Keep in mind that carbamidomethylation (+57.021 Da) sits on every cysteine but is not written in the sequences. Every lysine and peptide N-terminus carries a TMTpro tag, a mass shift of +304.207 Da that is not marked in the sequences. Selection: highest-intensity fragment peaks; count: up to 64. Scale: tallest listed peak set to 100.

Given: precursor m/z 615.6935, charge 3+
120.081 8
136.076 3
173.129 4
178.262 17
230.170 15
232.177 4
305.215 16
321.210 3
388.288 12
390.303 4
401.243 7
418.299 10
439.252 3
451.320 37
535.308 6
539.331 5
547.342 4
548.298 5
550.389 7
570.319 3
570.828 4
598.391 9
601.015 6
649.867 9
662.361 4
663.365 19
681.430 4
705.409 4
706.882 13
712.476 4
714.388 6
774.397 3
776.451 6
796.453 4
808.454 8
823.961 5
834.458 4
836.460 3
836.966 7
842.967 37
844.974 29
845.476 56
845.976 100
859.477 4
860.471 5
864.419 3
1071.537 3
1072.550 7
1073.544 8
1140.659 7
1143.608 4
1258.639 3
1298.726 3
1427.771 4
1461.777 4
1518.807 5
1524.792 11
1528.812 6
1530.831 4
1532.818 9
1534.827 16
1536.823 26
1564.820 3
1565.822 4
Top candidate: no reliable match
Precursor neutral mass: 1844.059 Da

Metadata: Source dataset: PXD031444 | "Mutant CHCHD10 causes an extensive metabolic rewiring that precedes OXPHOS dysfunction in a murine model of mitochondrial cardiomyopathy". Origin (species): Mus musculus. Recorded for this sample: material: heart. The protease here was trypsin. MS instrument: Orbitrap Fusion Lumos | fragmentation: HCD.